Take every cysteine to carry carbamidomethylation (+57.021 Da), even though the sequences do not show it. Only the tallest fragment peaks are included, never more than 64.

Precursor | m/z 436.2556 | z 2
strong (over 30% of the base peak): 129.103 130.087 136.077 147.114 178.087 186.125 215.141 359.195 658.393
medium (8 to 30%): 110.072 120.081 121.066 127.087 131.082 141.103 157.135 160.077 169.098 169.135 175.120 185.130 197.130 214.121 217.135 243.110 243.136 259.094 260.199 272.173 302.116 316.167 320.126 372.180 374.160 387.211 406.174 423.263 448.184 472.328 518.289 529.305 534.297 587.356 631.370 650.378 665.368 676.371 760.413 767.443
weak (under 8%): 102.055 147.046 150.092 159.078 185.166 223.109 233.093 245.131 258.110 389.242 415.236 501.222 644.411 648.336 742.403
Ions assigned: {"175.120": "y1 +R", "472.328": "y4 +ALI", "587.356": "y5 +D", "658.393": "y6 +A", "214.121": "b2 +NV", "186.125": "a2"}
Candidate: NVADALIR [0.98]
PTMs: none
Precursor error: +5.0 ppm
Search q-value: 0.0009
Source protein: Mitochondrial 2-oxoglutarate/malate carrier protein (101740913, A0A8R2AL72)
Position in protein: 153-160
Organism: Bombyx mori
Measured neutral mass: 870.497 Da

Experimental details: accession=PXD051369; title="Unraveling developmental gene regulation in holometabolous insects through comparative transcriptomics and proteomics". Sample organism: Bombyx mori. Experimental condition: material: whole animal; time: egg, freshly laid (white); stage: egg. Protein digestion was performed with trypsin. The instrument in this experiment was Orbitrap Exploris 480; ions were fragmented by HCD.